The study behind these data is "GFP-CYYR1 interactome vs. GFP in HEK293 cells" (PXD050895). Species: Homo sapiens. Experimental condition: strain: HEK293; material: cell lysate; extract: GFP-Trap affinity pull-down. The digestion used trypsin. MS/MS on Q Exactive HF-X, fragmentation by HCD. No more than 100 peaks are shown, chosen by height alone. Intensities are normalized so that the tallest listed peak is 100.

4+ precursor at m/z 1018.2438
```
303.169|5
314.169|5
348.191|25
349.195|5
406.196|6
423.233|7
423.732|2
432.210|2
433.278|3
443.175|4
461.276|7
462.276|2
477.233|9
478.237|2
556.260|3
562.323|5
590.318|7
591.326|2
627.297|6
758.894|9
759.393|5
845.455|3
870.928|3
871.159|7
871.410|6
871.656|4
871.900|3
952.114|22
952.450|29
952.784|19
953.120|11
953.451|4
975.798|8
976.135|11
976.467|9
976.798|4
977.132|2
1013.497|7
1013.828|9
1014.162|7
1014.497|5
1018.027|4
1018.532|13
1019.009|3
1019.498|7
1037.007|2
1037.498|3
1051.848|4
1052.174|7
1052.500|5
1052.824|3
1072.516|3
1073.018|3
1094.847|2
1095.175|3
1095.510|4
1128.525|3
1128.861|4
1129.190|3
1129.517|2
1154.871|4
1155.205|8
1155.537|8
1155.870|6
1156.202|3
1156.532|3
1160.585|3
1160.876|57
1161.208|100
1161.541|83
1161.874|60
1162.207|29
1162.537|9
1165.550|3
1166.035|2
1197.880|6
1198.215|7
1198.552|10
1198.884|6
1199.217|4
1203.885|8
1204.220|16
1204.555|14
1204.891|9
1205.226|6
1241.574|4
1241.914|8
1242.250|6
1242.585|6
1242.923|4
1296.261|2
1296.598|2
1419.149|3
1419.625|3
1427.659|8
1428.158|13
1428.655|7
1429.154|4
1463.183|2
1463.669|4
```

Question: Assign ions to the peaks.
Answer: {"845.455": "y7", "423.233": "y7^2", "758.894": "y13^2", "1037.007": "y18^2", "1072.516": "y19^2 +A", "1165.550": "y21^2 +GE", "1427.659": "y26^2", "952.114": "y26^3", "1463.183": "y27^2 +A", "975.798": "y27^3", "1013.497": "y28^3 +L", "1051.848": "y29^3 +D", "1094.847": "y30^3 +E", "1128.525": "y31^3 +T", "1160.876": "y32^3 +P", "1203.885": "y33^3 +E", "1241.574": "y34^3 +L", "348.191": "b3 +ALY", "461.276": "b4 +L", "590.318": "b5 +E", "1419.149": "y26-17^2", "433.278": "a4", "562.323": "a5", "406.196": "int. YLE", "443.175": "int. PTED", "556.260": "int. PTEDL", "627.297": "int. PTEDLA", "349.195": "b3 iso1", "423.732": "y7^2 iso1", "462.276": "b4 iso1", "591.326": "b5 iso1", "759.393": "y13^2 iso1", "952.450": "y26^3 iso1", "952.784": "y26^3 iso2", "953.120": "y26^3 iso3", "976.135": "y27^3 iso1", "976.467": "y27^3 iso2", "976.798": "y27^3 iso3", "1013.828": "y28^3 iso1", "1014.162": "y28^3 iso2", "1014.497": "y28^3 iso3", "1052.174": "y29^3 iso1", "1052.500": "y29^3 iso2", "1073.018": "y19^2 iso1", "1095.175": "y30^3 iso1", "1095.510": "y30^3 iso2", "1128.861": "y31^3 iso1", "1129.190": "y31^3 iso2", "1129.517": "y31^3 iso3", "1161.208": "y32^3 iso1", "1161.541": "y32^3 iso2", "1161.874": "y32^3 iso3", "1204.220": "y33^3 iso1", "1204.555": "y33^3 iso2", "1204.891": "y33^3 iso3", "1241.914": "y34^3 iso1", "1242.250": "y34^3 iso2", "1242.585": "y34^3 iso3", "1428.158": "y26^2 iso1", "1428.655": "y26^2 iso2", "1429.154": "y26^2 iso3"}

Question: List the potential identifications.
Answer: ALYLEPTEDLAPAQEVGEAPSQEDERSALDVASEQRR - 99%

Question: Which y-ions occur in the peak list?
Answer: y7, y13, y18, y19, y21, y26, y27, y28, y29, y30, y31, y32, y33 and y34.

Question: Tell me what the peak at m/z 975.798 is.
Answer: That peak, m/z 975.798, is y27^3: the last 27 residues (APAQEVGEAPSQEDERSALDVASEQRR), charge 3+.